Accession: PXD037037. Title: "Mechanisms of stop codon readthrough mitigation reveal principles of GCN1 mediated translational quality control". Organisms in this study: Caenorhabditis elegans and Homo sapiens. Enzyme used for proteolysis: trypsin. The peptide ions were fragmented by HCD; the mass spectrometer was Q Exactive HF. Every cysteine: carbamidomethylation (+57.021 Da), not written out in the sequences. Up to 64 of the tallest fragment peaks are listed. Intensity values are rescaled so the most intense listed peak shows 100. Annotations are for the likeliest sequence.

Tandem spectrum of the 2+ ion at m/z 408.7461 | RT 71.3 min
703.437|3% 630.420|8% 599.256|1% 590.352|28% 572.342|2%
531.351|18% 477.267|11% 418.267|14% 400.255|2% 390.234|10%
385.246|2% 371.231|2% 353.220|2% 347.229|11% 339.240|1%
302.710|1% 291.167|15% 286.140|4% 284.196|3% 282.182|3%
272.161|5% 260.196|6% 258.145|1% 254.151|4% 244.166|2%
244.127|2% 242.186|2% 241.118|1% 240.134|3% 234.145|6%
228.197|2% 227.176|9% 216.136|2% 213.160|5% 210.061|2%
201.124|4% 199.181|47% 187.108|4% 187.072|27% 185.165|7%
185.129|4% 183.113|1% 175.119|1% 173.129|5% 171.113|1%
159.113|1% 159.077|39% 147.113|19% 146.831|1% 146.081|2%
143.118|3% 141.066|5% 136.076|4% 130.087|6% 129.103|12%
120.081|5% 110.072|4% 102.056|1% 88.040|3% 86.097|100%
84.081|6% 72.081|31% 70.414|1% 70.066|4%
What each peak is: 147.113 y1 +K | 260.196 y2 +L | 347.229 y3 +S | 418.267 y4 +A | 531.351 y5 +L | 630.420 y6 +V | 187.072 b2 +DA | 286.140 b3 +V | 129.103 y1-H2O | 130.087 y1-NH3 | 242.186 y2-H2O | 400.255 y4-H2O | 201.124 y4-NH3 2+ | 88.040 a1 | 159.077 a2 | 258.145 a3 | 143.118 int AV-CO | 171.113 int AV | 185.129 int LA | 185.165 int VL-CO | 213.160 int VL | 254.151 int LAS-H2O | 272.161 int LAS | 284.196 int AVL | 371.231 int VLAS | 385.246 int LASL | 72.081 imm V | 84.081 imm K-NH3 | 86.097 imm L/I
Top hit: DAVLASLK
Chance of being right: 99%
Chemical formula: C36H65N9O12
Precursor mass error: +2.9 ppm
Share of listed intensity explained: 64%
Bonds covered: 6 of 7
Protein: alanine transaminase (C32F10.8, O01685)
Protein positions: 388-395
Precursor neutral mass: 815.478 Da